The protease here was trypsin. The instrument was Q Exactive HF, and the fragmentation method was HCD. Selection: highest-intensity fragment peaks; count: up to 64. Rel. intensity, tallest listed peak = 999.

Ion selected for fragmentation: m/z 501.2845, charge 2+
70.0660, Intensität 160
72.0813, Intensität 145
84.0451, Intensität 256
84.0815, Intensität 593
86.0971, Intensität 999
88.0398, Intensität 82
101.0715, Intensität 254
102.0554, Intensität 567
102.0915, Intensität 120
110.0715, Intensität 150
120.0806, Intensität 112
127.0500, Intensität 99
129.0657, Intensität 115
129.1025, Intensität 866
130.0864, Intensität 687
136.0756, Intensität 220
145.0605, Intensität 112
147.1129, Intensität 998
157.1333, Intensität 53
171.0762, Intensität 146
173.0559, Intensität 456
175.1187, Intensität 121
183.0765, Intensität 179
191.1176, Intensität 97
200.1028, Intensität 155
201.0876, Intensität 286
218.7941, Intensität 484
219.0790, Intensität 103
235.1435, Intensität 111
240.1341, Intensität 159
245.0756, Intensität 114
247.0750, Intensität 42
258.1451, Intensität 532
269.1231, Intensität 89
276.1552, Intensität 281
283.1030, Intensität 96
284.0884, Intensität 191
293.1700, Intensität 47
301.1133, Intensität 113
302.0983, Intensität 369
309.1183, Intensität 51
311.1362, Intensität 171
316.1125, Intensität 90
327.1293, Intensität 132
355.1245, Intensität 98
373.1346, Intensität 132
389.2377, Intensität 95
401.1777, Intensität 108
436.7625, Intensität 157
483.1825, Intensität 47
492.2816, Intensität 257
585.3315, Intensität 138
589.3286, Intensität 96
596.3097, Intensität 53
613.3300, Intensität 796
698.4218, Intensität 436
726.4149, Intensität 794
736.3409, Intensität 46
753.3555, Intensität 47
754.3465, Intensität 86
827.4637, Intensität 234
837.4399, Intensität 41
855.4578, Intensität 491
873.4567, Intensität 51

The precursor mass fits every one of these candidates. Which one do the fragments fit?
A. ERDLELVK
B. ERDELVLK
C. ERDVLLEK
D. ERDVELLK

ERDVLLEK (C).

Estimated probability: 0.99
Matched peaks: immonium V at 72.0813, immonium E-H2O at 84.0451, immonium K-NH3 at 84.0815, immonium L/I at 86.0971, immonium D at 88.0398, a1 at 102.0554, y1-H2O at 129.1025, y1-NH3 at 130.0864, y1 at 147.1129, y2-H2O at 258.1451, b2-NH3 at 269.1231, y2 at 276.1552, y3 at 389.2377, b3 at 401.1777, y7++ at 436.7625, precursor-H2O++ at 492.2816, a5 at 585.3315, b5-NH3 at 596.3097, b5 at 613.3300, a6 at 698.4218, b6 at 726.4149, a7 at 827.4637, b7-H2O at 837.4399, b7 at 855.4578